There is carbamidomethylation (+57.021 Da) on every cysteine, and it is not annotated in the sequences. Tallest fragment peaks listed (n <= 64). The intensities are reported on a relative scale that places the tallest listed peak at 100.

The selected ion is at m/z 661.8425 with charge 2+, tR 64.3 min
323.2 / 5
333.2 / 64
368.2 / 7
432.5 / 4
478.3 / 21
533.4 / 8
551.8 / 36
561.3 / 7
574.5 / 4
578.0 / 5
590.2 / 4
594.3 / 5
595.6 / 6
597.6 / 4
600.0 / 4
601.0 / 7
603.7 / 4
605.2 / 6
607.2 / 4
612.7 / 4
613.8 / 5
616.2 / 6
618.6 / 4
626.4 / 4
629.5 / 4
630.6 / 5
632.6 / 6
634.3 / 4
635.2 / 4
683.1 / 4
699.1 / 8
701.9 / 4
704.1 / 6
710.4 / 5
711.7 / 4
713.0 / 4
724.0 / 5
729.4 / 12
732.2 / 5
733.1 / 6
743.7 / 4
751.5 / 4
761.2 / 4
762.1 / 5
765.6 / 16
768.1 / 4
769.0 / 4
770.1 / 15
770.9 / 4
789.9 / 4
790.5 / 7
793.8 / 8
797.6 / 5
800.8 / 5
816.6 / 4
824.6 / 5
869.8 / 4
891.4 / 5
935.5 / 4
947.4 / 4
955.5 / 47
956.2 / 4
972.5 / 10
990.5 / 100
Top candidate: GYFPEPVTVKW
Estimated confidence: 0.99
Modified residues: none
Molecular formula: C66H91N13O16
Precursor mass error: -0.2 ppm
Intensity explained: 55%
Cleavages seen: 6 of 10
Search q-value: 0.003
Measured neutral mass: 1321.670 Da
Residues the ladder does not order: G1-Y2, P4-E5, P6-V7, K10-W11
Identified fragments: y2 333.2 | y4 533.4 | y6 729.4 | y8 955.5 | y8++ 478.3 | y9++ 551.8 | b3 368.2 | b5 594.3 | b7 790.5 | b8 891.4 | b9 990.5 | b9-H2O 972.5

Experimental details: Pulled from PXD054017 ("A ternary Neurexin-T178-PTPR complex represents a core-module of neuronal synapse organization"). The study's record names Mus musculus and Rattus norvegicus. Digestion was done with trypsin. The experiment used CID for fragmentation. Low-resolution MS/MS; allow 0.5 m/z on fragment masses.